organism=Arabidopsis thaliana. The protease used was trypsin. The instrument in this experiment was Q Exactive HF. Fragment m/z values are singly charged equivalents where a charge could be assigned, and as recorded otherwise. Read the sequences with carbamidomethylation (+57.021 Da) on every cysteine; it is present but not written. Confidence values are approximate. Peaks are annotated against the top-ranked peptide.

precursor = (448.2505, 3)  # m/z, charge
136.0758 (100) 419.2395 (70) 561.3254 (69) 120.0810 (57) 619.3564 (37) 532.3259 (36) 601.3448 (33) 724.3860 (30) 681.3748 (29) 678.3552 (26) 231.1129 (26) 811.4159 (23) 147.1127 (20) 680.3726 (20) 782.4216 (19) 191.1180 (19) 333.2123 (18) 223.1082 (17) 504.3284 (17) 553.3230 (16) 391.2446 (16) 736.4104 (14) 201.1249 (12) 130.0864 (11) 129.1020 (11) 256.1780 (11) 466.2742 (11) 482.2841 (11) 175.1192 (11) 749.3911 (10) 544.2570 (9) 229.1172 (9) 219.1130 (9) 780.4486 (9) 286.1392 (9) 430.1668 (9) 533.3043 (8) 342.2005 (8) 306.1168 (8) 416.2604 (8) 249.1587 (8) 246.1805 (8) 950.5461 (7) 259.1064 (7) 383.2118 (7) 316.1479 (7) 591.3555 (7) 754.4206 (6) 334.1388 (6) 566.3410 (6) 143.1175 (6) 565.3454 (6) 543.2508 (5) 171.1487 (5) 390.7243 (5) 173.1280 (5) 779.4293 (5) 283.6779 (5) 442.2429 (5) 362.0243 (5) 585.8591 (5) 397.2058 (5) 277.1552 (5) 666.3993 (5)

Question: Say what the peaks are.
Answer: b2-NH3++ 120.08, y1-H2O 129.10, y1-NH3 130.09, Y immonium 136.08, y1 147.11, internal LS-CO 173.13, internal LS 201.12, internal LD 229.12, y2 246.18, internal YL-CO 249.16, b2 256.18, internal YL 277.16, internal LDS 316.15, y3 333.21, a3 391.24, y7-H2O++ 397.21, b3 419.24, precursor-H2O+++ 442.24, a4 504.33, b4 532.33, y5 561.33, b5-H2O 601.34, b5 619.36, y6 724.39, a6 754.42, b6 782.42, y7 811.42

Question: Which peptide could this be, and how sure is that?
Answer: RVYLSYLDSVK (confidence 99%)

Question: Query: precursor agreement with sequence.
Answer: The calculated m/z comes out at 448.2504, for an error of +0.3 ppm.

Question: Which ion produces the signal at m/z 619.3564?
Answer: That peak, m/z 619.3564, is b5: the first 5 residues (RVYLS), charge 1+.

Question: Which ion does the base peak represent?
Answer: m/z 136.0758 represents Y immonium, namely the immonium ion of tyrosine.

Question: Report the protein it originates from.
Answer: Histone acetyltransferase HAC4 (HAC4, Q9LG11), residues 973 to 983; the same sequence is also encoded elsewhere (other genes: 14).